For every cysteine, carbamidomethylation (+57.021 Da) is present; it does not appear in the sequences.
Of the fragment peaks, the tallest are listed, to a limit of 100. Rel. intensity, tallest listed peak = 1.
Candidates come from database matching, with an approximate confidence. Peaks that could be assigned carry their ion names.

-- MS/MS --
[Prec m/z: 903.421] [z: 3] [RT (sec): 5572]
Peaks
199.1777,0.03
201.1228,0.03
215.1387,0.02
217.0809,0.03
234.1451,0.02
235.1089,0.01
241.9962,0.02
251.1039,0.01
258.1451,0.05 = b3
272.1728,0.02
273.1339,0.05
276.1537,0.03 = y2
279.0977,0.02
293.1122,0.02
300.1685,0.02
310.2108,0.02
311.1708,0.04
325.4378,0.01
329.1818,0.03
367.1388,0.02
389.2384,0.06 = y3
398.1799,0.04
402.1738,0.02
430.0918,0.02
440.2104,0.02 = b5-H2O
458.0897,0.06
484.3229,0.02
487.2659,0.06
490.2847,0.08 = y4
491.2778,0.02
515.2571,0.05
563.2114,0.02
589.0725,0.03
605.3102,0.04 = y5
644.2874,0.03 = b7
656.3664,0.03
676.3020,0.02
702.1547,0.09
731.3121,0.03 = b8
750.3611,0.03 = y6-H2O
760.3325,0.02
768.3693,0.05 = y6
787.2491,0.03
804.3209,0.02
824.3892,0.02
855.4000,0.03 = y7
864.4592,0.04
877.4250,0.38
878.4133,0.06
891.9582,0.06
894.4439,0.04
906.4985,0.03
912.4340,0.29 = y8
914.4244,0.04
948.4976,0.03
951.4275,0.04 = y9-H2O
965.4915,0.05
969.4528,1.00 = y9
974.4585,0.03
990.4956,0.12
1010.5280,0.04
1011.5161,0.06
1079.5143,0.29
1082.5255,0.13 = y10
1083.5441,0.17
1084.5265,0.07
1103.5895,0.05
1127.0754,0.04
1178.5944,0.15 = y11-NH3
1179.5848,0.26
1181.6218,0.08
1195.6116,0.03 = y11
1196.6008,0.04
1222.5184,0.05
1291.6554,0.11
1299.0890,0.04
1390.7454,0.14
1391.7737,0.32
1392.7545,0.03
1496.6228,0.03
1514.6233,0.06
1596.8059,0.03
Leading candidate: GLSEADASFLDDYELLGGSYDTIEK
Certainty: confident
Modifications: none | Share of listed intensity explained: 36% | Bond coverage: 13 of 24 | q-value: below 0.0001 | Observed mass: 2707.241 Da

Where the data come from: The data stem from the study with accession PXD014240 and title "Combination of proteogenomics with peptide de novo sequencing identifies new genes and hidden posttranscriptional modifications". The biological source of the sample is Sordaria macrospora. Experimental condition: strain: R19027 (wild type); genotype: wild type; genome: PRJNA391581; material: mycelium; time: 7 days; medium: BMM liquid medium; method: trypsin digestion, pH 8. The protein sample was treated with trypsin for digestion.